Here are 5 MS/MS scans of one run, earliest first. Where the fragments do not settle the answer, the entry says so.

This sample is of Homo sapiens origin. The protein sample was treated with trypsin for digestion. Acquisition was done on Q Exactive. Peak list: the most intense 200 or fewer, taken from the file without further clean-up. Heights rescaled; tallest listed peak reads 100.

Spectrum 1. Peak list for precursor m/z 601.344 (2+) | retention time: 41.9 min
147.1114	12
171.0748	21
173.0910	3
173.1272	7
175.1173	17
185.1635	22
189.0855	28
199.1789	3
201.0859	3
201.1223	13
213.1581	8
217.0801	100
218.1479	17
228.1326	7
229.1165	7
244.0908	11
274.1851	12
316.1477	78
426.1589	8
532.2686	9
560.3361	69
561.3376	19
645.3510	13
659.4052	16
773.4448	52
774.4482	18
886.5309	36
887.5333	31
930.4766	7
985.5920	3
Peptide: ESVIKIN(deam)LER
Confidence: strong, 90%
Competing matches: none in contention
Matched peaks:
- 217.0801: b2
- 316.1477: b3
- 773.4448: y6
- 886.5309: y7
- 887.5333: y7 iso1
- 189.0855: a2
- 185.1635: internal VI-CO
- 774.4482: y6 iso1
- 175.1173: y1
- 645.3510: y5
- 201.1223: internal IN(deam)-CO
- 532.2686: y4
- 213.1581: internal VI
- 229.1165: internal IN(deam)
- 985.5920: y8

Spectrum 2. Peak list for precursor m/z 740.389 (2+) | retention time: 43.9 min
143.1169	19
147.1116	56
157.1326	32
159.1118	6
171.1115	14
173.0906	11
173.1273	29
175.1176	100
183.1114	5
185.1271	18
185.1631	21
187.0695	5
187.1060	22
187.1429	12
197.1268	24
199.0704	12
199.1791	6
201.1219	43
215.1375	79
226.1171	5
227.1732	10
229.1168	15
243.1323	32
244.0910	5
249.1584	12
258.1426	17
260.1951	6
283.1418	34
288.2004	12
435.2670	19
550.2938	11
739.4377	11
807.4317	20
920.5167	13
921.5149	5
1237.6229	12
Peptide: ELTSELKEN(deam)FIR
Confidence: very strong, 99%
Competing matches: none in contention
Matched peaks:
- 175.1176: y1
- 215.1375: a2
- 243.1323: b2
- 807.4317: y6
- 435.2670: y3
- 258.1426: internal KE
- 920.5167: y7
- 288.2004: y2
- 1237.6229: y10
- 550.2938: y4
- 921.5149: y7 iso1

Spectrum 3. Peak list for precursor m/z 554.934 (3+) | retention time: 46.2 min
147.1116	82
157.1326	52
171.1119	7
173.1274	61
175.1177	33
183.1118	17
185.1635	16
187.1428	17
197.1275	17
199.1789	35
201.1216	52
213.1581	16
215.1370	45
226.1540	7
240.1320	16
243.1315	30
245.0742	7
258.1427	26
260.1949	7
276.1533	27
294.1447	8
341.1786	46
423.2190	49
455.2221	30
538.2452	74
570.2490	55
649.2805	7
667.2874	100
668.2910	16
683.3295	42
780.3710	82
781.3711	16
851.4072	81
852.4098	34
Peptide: DPKNN(deam)LEALEDFEK
Confidence: moderate, 75%
Competing matches: DPKN(deam)NLEALEDFEK - very weak, 10%
Matched peaks (best match):
- 667.2874: y5
- 147.1116: y1
- 780.3710: y6
- 851.4072: y7
- 538.2452: y4
- 570.2490: b5
- 423.2190: y3
- 341.1786: b3
- 215.1370: internal LE-CO
- 683.3295: b6
- 852.4098: y7 iso1
- 455.2221: b4
- 243.1315: internal LE
- 276.1533: y2
- 258.1427: y2-H2O
- 781.3711: y6 iso1
- 668.2910: y5 iso1
- 649.2805: y5-H2O
- 245.0742: internal ED
- 226.1540: internal PK

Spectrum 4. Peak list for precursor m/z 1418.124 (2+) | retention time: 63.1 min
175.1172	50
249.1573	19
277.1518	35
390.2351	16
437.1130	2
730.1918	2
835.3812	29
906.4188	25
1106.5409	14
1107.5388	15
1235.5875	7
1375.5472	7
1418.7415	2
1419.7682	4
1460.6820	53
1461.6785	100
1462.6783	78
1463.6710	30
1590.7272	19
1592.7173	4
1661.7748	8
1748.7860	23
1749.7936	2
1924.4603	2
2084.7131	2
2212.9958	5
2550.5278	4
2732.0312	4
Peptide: YLLFC(cam)M(ox)ENSAEPEQ(deam)SLAC(cam)QC(cam)LVR
Confidence: very strong, 98%
Competing matches: none in contention
Matched peaks:
- 1461.6785: y12
- 1462.6783: y12 iso1
- 175.1172: y1
- 277.1518: b2
- 1463.6710: y12 iso2
- 835.3812: y6
- 906.4188: y7
- 1748.7860: y15
- 1590.7272: y13
- 249.1573: a2
- 390.2351: b3
- 1107.5388: y9 iso1
- 1106.5409: y9
- 1661.7748: y14
- 1235.5875: y10
- 1749.7936: y15 iso1
- 437.1130: internal C(cam)M(ox)E

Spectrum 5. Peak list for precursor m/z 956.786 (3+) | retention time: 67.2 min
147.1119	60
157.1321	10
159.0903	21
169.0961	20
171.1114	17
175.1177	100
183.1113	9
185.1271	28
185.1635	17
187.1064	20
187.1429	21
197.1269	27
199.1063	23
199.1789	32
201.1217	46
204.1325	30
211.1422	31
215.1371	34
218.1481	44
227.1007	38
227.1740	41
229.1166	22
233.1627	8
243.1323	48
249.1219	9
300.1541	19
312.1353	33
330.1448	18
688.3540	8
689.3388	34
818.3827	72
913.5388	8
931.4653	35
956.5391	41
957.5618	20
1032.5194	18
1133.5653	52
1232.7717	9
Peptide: EFPEM(ox)NLESVTPMTLTTLEGGN(deam)LEAK
Confidence: weak, 40%
Competing matches: EFPEMNLESVTPM(ox)TLTTLEGGN(deam)LEAK - very weak, 35%; EFP(ox)EMNLESVTPMTLTTLEGGN(deam)LEAK - very weak, 5%; EFPEMNLESVTP(ox)MTLTTLEGGN(deam)LEAK - very weak, 5%
Too few site-determining ions to place the modification firmly.
Matched peaks (best match):
- 818.3827: y8
- 147.1119: y1
- 1133.5653: y11
- 201.1217: y2-NH3
- 218.1481: y2
- 931.4653: y9
- 689.3388: y7
- 312.1353: internal TPM-H2O
- 300.1541: internal LEG
- 330.1448: internal TPM
- 1032.5194: y10
- 249.1219: a2